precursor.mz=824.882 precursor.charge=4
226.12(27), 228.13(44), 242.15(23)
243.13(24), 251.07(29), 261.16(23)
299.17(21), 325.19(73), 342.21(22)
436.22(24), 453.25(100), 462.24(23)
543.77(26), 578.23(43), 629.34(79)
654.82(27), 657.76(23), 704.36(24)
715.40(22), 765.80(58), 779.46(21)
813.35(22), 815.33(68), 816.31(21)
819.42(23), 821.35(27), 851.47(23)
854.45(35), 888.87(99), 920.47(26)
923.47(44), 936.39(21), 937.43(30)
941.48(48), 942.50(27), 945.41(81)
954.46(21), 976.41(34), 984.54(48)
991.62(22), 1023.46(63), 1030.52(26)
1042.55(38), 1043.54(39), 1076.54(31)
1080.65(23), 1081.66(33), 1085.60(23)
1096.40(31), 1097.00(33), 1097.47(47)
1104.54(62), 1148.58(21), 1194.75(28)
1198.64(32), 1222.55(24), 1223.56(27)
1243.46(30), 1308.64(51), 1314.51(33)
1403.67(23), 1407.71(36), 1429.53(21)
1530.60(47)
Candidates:
  VRPEFPQSYFGVIFVTDAFC(cam)DKDGC(cam)EGR (0.99)
PTMs: carbamidomethylation on C20 and carbamidomethylation on C25
Molecular formula: C147H214N38O45S2
Calculated monoisotopic mass: 3295.5067 Da
Explained intensity: 51%
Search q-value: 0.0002
Order taken from the database: V1-F5, P6-Q7, K22-D23, G24-R28
Fragment annotation: PQ internal 226.12, IF internal 261.16, b8-H2O^2+ 462.24, b9-H2O^2+ 543.77, y5 578.23, b5 629.34, b11^2+ 654.82, y11^2+ 657.76, b12^2+ 704.36, y13^2+ 765.80, y14^2+ 815.33, y7 821.35, b7 854.45, y15^2+ 888.87, b8-H2O 923.47, y8 936.39, b8 941.48, y16^2+ 945.41, y18^2+ 1023.46, y9 1096.40, y19^2+ 1097.00, b9 1104.54, y10 1243.46, b11 1308.64, y11 1314.51, b12 1407.71, y12 1429.53, y13 1530.60

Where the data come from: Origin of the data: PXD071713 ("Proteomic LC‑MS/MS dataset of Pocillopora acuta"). The sample originates from Pocillopora acuta. Pools of 10 larvae extracted with TFA and neutralised with Tris, reduced (TCEP), alkylated (chloroacetamide), trypsin-digested and C18-desalted. NanoLC on CSH C18 with a 45 min gradient, Q Exactive HF, positive ESI, Top20 DDA. The sample: material: whole larvae (pool of 10); time: planula larva. Cleavage enzyme: trypsin. The instrument was Q Exactive HF, and the fragmentation method was HCD.